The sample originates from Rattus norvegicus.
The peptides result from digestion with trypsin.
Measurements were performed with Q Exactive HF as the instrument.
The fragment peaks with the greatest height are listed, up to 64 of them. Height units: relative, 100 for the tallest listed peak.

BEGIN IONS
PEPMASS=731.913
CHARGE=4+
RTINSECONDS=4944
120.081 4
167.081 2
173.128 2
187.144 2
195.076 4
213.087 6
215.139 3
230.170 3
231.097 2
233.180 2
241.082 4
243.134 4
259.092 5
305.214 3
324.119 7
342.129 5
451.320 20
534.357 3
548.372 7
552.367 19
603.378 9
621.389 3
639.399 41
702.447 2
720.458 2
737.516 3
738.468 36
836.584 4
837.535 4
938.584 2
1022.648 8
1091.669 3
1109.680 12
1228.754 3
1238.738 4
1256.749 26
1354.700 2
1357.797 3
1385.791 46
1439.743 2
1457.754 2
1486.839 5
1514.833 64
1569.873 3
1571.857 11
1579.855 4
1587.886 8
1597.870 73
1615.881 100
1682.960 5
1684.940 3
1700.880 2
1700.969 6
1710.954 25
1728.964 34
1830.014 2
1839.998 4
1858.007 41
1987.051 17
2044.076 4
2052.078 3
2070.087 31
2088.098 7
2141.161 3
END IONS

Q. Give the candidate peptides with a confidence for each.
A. (tmtpro)-K(tmtpro)VGESFEETLEETVVSTK(tmtpro) (confidence 0.99)

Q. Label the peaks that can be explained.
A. imm. F = 120.081, internal TL-CO = 187.144, internal ET-H2O = 213.087, internal TL = 215.139, internal ET = 231.097, internal EE-H2O = 241.082, internal LE = 243.134, internal EE = 259.092, cleaved tag = 305.214, y1 = 451.320, y2-H2O = 534.357, y2 = 552.367, y3-H2O = 621.389, y3 = 639.399, y4-H2O = 720.458, b1 = 737.516, y4 = 738.468, b2 = 836.584, y5 = 837.535, y6 = 938.584, b4 = 1022.648, b5-H2O = 1091.669, b5 = 1109.680, a6 = 1228.754, b6-H2O = 1238.738, b6 = 1256.749, a7 = 1357.797, b7 = 1385.791, a8 = 1486.839, b8 = 1514.833, a9 = 1587.886, b9-H2O = 1597.870, b9 = 1615.881, a10 = 1700.969, b10-H2O = 1710.954, b10 = 1728.964, a11 = 1830.014, b11-H2O = 1839.998, b11 = 1858.007, b12 = 1987.051, b13-H2O = 2070.087, b13 = 2088.098